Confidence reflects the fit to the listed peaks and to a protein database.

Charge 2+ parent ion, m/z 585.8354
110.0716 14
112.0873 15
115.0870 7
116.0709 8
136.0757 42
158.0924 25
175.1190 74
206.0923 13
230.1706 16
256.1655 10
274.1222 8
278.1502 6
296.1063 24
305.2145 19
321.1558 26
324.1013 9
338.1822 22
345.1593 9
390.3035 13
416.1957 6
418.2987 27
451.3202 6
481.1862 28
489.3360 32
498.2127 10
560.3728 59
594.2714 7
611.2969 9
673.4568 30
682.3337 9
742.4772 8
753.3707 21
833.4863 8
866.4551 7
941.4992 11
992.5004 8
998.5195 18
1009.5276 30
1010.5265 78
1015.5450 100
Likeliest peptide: [TMTpro]-LAALC[Carbamidomethyl]YR (firm, 99%)
Modified residues: a TMTpro tag on the N-terminus and carbamidomethylation on C5; Precursor error: +0.9 ppm; Share of listed intensity explained: 62%; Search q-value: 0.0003; Precursor neutral mass: 1169.656 Da
Peak labels: immonium R-17 = 112.0873 | immonium Y = 136.0757 | y1-17 = 158.0924 | y1 = 175.1190 | internal AAL = 256.1655 | internal LC[Carbamidomethyl] = 274.1222 | internal C[Carbamidomethyl]Y-28 = 296.1063 | tag ion = 305.2145 | y2-17 = 321.1558 | internal C[Carbamidomethyl]Y = 324.1013 | y2 = 338.1822 | internal ALC[Carbamidomethyl] = 345.1593 | a1 = 390.3035 | internal AALC[Carbamidomethyl] = 416.1957 | b1 = 418.2987 | y3-17 = 481.1862 | b2 = 489.3360 | y3 = 498.2127 | b3 = 560.3728 | y4-17 = 594.2714 | y4 = 611.2969 | b4 = 673.4568 | y5 = 682.3337 | y6 = 753.3707 | b5 = 833.4863

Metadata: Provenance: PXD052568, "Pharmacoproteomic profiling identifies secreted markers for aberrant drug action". Organism: Homo sapiens. The peptides result from digestion with trypsin.